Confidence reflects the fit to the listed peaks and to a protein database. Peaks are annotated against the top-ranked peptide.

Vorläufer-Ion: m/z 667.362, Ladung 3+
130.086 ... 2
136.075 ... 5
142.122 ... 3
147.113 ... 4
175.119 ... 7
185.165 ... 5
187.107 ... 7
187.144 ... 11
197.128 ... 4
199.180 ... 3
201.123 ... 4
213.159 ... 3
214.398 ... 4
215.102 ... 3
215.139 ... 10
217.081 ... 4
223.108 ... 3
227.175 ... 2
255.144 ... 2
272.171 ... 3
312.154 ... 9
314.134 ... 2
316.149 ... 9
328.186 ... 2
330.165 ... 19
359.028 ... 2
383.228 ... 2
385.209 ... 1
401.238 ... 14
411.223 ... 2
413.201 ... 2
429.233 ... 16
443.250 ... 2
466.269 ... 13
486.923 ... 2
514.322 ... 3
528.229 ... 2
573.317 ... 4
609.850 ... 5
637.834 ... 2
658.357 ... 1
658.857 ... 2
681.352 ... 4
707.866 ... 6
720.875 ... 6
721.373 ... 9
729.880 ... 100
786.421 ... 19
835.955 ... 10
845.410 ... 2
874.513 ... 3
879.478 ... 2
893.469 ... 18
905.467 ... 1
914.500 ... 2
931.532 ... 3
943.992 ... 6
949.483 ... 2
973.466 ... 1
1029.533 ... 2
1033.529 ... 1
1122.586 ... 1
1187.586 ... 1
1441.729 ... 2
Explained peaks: y1 (175.119), y2 (272.171), y8 (931.532), y8(2+) (466.269), y10(2+) (573.317), y11(2+) (637.834), y12(2+) (681.352), y13(2+) (729.880), y14(2+) (786.421), y15(2+) (835.955), y16(2+) (893.469), y17(2+) (943.992), b2 (215.139), b3 (330.165), b4 (429.233), y2-NH3 (255.144), y8-NH3 (914.500), y9-NH3 (1029.533), y13-NH3 (1441.729), y13-H2O(2+) (720.875), y13-NH3(2+) (721.373), b2-H2O (197.128), b3-H2O (312.154), b4-H2O (411.223), a2 (187.144), a4 (401.238), int VI-CO (185.165), int DV-CO (187.107), int VI (213.159), int DV (215.102), int TD (217.081), int PSE (314.134), int TDV (316.149), int DVI (328.186), int PSEV (413.201), int PSEVD (528.229)
Proposed sequence: LTDVIPSEVDTTSRLTPR
P(correct): 0.99
Backbone bonds with an ion: 11 of 17; Stretches of unproven order: V9-D10, T11-T16

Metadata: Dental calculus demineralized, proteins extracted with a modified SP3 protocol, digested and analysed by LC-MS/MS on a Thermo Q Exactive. The sample: organism: Homo sapiens (ancient); material: dental calculus; extract: demineralized, SP3 protein extraction. Proteins were digested with trypsin. Spectrometer: Q Exactive.